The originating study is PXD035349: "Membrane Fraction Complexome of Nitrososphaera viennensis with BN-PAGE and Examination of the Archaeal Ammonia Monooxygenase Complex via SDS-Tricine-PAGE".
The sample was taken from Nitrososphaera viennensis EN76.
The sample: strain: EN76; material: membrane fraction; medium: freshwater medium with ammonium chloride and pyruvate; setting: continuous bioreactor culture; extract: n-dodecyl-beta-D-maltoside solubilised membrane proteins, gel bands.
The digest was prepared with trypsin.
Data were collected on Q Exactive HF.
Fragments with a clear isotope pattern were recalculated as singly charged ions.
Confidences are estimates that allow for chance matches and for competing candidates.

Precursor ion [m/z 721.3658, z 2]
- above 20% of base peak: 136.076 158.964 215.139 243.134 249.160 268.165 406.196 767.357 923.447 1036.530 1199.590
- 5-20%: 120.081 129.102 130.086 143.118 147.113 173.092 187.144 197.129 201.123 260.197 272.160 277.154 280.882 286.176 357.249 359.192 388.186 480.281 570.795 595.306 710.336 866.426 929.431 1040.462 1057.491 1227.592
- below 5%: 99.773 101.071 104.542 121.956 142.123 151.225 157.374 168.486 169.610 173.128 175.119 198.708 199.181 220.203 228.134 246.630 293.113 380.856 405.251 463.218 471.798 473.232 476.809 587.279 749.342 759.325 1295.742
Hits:
* LEYIGVGDDGYLK (prob. 99%)
Elemental formula: C66H100N14O22; Intensity explained: 59%; Bonds covered: 10 of 12; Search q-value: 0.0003; Source protein: cysteine desulfurase (sufS, A0A060HFV0); Residues: 146-158; Taxon: Nitrososphaera viennensis; Residues the ladder does not order: L1-E2, G10-Y11
Assigned peaks: [(147.113, "y1+"), (260.197, "y2+"), (480.281, "y4+"), (595.306, "y5+"), (710.336, "y6+"), (767.357, "y7+"), (866.426, "y8+"), (923.447, "y9+"), (1036.530, "y10+"), (1199.590, "y11+"), (243.134, "b2+"), (406.196, "b3+"), (129.102, "y1-H2O+"), (130.086, "y1-NH3+"), (405.251, "y3-H2O+"), (749.342, "y7-H2O+"), (388.186, "b3-H2O+"), (215.139, "a2+"), (249.160, "internal YI-CO"), (277.154, "internal YI"), (293.113, "internal EY"), (463.218, "internal EYIG"), (136.076, "imm(Y)")]